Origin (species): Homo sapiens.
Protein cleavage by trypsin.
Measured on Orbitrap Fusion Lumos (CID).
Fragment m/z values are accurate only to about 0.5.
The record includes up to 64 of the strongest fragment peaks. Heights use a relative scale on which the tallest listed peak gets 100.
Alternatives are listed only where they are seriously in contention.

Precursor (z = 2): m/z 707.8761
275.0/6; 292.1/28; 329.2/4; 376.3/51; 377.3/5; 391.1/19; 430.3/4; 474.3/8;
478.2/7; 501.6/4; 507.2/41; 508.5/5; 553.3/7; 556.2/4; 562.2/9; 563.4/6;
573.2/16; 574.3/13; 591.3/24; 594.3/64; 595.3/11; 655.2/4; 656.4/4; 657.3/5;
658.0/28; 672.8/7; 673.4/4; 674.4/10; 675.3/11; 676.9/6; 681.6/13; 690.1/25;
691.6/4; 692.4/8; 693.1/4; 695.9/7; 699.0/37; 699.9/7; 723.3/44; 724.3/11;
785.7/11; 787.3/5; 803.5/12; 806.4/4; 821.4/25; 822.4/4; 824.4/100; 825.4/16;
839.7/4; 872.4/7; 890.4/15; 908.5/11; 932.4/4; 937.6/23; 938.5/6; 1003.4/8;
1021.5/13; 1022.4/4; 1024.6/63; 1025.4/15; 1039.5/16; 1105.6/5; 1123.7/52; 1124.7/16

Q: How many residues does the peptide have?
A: Number of residues: 10.

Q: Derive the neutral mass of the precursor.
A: 1413.738 Da, found by subtracting 1.00728 from the m/z and multiplying the difference by 2.

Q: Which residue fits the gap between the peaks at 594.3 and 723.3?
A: The spacing comes out at 129.0. That corresponds to glutamate (E), residue mass 129.0.

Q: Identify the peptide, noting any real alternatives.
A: YQVSLTESMK[+229.1629] (99%)

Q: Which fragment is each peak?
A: 824.4 y5, 594.3 y3, 1024.6 y7, 1123.7 y8, 376.3 y1, 723.3 y4, 507.2 y2, 699.0 prec-H2O(2+), 292.1 b2, 821.4 b7, 591.3 b5, 937.6 y6, 391.1 b3, 1124.7 y8+i, 1039.5 b9, 573.2 b5-H2O, 825.4 y5+i, 1025.4 y7+i, 890.4 b8-H2O, 1021.5 b9-H2O, 803.5 b7-H2O, 724.3 y4+i, 908.5 b8, 595.3 y3+i, 675.3 b6-NH3, 674.4 b6-H2O, 562.2 y8(2+), 692.4 b6, 478.2 b4, 938.5 y6+i, 377.3 y1+i, 1105.6 y8-H2O, 822.4 b7+i, 806.4 y5-H2O

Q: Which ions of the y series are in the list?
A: y1, y2, y3, y4, y5, y6, y7 and y8.

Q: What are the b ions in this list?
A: b2, b3, b4, b5, b6, b7, b8 and b9.

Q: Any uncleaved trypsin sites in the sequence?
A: None were missed.